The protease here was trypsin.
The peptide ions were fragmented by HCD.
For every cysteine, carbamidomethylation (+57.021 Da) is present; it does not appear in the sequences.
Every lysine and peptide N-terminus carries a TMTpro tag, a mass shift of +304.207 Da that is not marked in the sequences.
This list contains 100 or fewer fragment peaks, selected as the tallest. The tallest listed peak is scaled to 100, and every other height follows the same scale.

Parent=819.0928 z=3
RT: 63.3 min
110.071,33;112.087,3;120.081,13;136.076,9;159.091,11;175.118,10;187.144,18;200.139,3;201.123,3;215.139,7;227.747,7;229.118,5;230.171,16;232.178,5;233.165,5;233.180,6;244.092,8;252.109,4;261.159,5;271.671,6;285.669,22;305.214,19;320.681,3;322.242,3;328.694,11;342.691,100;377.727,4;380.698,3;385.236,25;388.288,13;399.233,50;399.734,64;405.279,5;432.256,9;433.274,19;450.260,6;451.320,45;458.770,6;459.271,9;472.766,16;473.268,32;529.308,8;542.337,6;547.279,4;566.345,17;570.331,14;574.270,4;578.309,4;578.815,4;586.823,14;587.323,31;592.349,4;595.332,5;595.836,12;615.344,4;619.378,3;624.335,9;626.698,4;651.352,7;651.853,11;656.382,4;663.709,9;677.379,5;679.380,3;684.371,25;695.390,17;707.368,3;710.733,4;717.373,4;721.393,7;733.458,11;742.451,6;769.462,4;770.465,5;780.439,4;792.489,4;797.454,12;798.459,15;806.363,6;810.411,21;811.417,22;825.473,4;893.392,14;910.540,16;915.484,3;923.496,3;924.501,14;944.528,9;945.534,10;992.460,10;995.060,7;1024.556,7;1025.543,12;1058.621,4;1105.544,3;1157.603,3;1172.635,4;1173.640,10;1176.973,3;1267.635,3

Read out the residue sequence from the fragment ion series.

Precursor m/z = 819.0928, charge = 3+, neutral mass = 2454.257 Da.

y series, read from the C-terminus, beginning at water plus a proton (19.018):
y1 451.320: +432.302 = K(+304.21)
y2 566.345: +115.025 = D
y3 695.390: +129.045 = E
y4 810.411: +115.021 = D
y5 923.496: +113.085 = L/I
y6 1024.556: +101.060 = T
How far from the last y ion to MH+? 1430.71 = an unread stretch

b ions in order from the N-terminus, measured from a proton (1.007):
b1 433.274: +432.267 = Q with the terminal +304.21
b2 570.331: +137.057 = H
b3 684.371: +114.040 = N
b4 797.454: +113.083 = L/I
b5 944.528: +147.074 = F
b7 1172.635: +228.107 = a gap consistent with D + L/I, or E + V, or M + P

The complement of y 1024.556 lies 259.08 from b 1172.635: a gap consistent with C(+57.02) + V, or M + Q

From these steps alone: QHNLF[gap 228.107][gap 259.08]TLDEDK. I and L are not distinguished.

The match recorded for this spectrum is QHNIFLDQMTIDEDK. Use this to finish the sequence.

228.107: LD, 228.111 by calculation
259.08: QM, 259.099 by calculation
Whole peptide: calculated 2454.271 Da, measured 2454.257.

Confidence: 0.90
Peak annotations:
imm(H)	110.071
imm(F)	120.081
int(TI-CO)	187.144
int(LD-CO)	201.123
int(TI)	215.139
int(LD)	229.118
int(IF-CO)	233.165
int(DQ)	244.092
int(HN)	252.109
int(IF)	261.159
b2++	285.669
intact tag	305.214
b3++	342.691
b4++	399.233
a1	405.279
b1	433.274
y1	451.320
b5++	472.766
b6++	529.308
a2	542.337
y2	566.345
b2	570.331
b7++	586.823
a3	656.382
y3-H2O	677.379
b3	684.371
y3	695.390
b9-H2O++	707.368
a4	769.462
b4-NH3	780.439
b4	797.454
y4	810.411
y5	923.496
b5	944.528
b5 13C	945.534
y6	1024.556
b7	1172.635